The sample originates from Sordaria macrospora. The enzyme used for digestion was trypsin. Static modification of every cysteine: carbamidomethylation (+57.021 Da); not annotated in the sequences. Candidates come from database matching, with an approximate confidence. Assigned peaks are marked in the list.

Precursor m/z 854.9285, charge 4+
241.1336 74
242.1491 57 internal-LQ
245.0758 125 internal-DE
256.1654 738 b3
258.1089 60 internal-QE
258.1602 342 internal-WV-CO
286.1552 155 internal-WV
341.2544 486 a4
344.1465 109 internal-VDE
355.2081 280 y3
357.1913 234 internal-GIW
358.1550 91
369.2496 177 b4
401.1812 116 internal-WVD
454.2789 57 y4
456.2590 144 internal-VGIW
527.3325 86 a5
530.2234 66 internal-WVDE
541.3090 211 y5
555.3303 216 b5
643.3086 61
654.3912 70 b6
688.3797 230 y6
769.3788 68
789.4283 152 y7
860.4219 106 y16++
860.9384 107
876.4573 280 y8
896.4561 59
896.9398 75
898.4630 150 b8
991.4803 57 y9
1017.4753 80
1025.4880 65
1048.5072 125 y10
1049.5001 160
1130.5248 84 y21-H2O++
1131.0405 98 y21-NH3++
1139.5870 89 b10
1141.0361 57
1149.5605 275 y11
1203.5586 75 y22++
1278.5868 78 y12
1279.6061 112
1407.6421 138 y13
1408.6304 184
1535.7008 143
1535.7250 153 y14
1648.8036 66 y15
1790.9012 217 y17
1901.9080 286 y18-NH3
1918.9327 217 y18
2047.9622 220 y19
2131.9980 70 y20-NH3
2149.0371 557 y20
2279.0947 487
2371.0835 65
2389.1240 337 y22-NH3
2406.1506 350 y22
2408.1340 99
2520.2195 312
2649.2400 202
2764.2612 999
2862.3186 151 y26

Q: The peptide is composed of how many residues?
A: Peptide length = 31 residues.

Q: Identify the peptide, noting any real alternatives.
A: {"VVGIWVDELQETEQAALKEETGDSTFSVHAK": 0.99}

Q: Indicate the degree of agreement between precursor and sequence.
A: theoretical_mz=854.9269; error=+1.9 ppm.

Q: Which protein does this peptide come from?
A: Protein transport protein SEC31 (SMACR_06728, A0A8S8ZL78), residues 663 to 693.

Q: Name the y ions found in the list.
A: y3, y4, y5, y6, y7, y8, y9, y10, y11, y12, y13, y14, y15, y16, y17, y18, y19, y20, y22 and y26.

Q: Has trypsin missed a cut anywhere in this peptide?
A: n = 1; after K18.